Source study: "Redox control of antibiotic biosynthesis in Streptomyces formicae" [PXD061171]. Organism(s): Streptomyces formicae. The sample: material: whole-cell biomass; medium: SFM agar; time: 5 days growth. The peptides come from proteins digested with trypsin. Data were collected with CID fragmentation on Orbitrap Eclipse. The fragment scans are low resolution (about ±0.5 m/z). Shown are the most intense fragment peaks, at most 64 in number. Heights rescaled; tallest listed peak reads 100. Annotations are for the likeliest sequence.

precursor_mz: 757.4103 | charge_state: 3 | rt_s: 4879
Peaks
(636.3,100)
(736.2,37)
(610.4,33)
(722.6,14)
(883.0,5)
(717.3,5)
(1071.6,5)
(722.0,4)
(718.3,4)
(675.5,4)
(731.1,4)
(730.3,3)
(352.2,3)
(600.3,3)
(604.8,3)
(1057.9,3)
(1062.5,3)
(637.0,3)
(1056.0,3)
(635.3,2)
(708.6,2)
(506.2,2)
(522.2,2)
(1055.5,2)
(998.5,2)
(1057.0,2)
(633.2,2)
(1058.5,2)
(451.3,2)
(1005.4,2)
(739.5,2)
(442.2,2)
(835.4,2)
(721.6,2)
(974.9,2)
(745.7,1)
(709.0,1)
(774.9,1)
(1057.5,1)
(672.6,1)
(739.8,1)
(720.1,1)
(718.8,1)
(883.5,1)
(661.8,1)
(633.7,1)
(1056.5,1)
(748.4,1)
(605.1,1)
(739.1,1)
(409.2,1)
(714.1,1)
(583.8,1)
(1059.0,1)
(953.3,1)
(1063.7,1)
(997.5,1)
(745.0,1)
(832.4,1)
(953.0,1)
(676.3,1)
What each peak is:
- 506.2: y4
- 600.3: y11^2
- 604.8: b9^2
- 675.5: b4
- 676.3: b4 iso1
- 722.6: y6
- 883.0: b15^2
- 1062.5: y10
- 1071.6: b8
First choice: (+304.21)-EAGLPLGEHGGLLTDLAM(+15.99)R - high, 90%
Molecular formula: C92[13C]7H165N25[15N]2O31S
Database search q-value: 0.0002
Protein match: Pyridine nucleotide-disulfide oxidoreductase (KY5_6203c, A0A291QHN6)
Protein positions: 253-271
Protein's organism: Streptomyces formicae
Measured neutral mass: 2269.209 Da